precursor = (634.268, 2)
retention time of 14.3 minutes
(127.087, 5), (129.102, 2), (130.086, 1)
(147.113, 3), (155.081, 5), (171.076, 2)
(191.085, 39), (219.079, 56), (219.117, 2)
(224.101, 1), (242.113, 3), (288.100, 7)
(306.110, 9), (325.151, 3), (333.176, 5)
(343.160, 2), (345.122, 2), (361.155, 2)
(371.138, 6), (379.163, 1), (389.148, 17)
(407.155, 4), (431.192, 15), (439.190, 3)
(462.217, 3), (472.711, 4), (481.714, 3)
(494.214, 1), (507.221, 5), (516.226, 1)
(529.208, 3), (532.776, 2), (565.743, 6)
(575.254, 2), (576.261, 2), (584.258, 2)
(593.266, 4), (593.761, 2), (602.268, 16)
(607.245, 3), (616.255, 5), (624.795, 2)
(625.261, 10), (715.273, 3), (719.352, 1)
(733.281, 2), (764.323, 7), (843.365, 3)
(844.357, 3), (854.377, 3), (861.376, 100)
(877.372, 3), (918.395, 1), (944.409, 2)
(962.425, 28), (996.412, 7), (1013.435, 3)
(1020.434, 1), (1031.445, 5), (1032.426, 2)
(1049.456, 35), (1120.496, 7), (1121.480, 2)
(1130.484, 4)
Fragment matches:
- y8, 861.38
- b2, 219.08
- a2, 191.09
- y10, 1049.46
- y9, 962.43
- b4-H2O, 389.15
- precursor-CH4SO++, 602.27
- y8++, 431.19
- precursor-H2O++, 625.26
- b3, 306.11
- y7, 764.32
- y11, 1120.50
- b3-H2O, 288.10
- y6-NH3, 616.26
- b2-CH4SO, 155.08
- y10-H2O, 1031.45
- y3, 333.18
- b4, 407.16
- y9-H2O++, 472.71
- y8-H2O, 843.37
- int(PMGNE), 529.21
- y8-H2O 13C, 844.36
- y1, 147.11
- y9++, 481.71
- b3-CH4SO, 242.11
- y4, 462.22
- y9-H2O, 944.41
- y1-H2O, 129.10
- b4-CH4SO, 343.16
- y10-NH3, 1032.43
- y5, 576.26
- y10-H2O++, 516.23
- y1-NH3, 130.09
- a4, 379.16
Candidate: M[Oxidation]ASTPMGNEGEK (prob. 99%)
Mods: oxidation on M1; Chemical formula: C49H82N14O21S2; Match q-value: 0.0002

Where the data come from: Sample conditions: run type: standard; material: synthetic tryptic peptide pool. The mass spectrometer used was Orbitrap Fusion ETD, with HCD as the fragmentation method. Origin: chemical peptide synthesis.